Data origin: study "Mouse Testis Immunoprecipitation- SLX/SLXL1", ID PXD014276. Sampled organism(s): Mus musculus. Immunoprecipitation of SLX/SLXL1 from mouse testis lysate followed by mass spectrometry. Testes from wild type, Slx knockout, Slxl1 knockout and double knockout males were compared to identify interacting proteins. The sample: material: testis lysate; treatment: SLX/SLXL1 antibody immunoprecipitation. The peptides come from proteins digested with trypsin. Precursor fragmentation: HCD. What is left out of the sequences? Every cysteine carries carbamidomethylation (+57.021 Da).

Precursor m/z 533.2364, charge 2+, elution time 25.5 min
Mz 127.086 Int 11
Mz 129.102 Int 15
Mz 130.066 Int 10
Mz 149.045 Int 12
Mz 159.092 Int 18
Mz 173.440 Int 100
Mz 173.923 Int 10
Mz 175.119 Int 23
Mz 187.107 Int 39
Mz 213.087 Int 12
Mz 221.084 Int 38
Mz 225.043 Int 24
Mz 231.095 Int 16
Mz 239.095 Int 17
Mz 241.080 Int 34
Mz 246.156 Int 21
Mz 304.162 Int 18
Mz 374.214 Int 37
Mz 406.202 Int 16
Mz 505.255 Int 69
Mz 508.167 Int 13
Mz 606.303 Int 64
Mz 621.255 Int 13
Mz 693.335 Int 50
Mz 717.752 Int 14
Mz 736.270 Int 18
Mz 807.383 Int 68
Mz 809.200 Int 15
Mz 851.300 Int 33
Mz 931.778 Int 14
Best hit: EENSTMQAR (99%)
Mods: none
Error: +2.4 ppm
Bond coverage: 7 of 8
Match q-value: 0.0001
Source protein: Spindle and centriole-associated protein 1 (Spice1, Q8C804)
Location: 425-433
Protein's organism: Mus musculus
Measured neutral mass: 1064.458 Da
Residues the ladder does not order: none
Annotated peaks: 505.255: y4 | 807.383: y7 | 606.303: y5 | 693.335: y6 | 374.214: y3 | 241.080: b2-H2O | 175.119: y1 | 246.156: y2 | 231.095: a2